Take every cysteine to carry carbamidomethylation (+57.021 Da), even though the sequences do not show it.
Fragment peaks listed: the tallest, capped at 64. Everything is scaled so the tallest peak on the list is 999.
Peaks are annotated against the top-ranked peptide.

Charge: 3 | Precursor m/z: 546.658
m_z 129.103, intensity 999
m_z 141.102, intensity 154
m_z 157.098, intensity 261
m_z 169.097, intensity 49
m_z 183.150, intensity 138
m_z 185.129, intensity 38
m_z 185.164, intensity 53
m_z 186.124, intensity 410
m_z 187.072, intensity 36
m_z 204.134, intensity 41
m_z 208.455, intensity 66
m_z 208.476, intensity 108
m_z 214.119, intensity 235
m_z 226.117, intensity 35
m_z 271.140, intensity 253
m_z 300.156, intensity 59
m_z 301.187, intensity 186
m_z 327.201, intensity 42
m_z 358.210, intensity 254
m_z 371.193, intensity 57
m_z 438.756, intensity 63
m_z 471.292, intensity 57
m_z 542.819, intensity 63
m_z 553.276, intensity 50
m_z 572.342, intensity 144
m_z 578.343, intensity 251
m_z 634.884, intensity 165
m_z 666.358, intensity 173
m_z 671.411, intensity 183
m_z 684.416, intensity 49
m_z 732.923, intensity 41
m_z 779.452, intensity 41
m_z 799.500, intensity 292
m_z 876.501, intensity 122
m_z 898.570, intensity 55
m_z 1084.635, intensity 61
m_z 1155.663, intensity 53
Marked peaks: no assignments
Best hit: no confident match
Observed mass: 1636.952 Da

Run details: The digesting enzyme was trypsin. Spectra from Q Exactive, fragmentation method HCD.